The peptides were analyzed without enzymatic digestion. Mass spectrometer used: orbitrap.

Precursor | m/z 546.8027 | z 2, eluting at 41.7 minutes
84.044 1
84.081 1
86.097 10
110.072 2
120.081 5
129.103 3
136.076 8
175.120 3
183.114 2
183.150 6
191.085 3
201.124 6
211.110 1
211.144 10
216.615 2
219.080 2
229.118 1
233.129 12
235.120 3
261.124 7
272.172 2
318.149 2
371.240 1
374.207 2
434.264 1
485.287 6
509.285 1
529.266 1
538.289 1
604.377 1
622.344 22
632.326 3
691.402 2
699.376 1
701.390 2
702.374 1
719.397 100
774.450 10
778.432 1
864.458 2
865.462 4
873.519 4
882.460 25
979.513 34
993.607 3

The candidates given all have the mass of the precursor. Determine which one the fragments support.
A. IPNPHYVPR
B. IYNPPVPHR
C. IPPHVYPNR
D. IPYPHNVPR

Best fit: D

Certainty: 0.99
Matched peaks: y1 = 175.120; y2 = 272.172; y3 = 371.240; y4 = 485.287; y5 = 622.344; y6 = 719.397; y7 = 882.460; y8 = 979.513; b2 = 211.144; b3 = 374.207; y6-NH3 = 702.374; a2 = 183.150; precursor-NH3++ = 538.289; internal PY-CO = 233.129; internal PH = 235.120; internal PY = 261.124; imm. L/I = 86.097; imm. H = 110.072; imm. Y = 136.076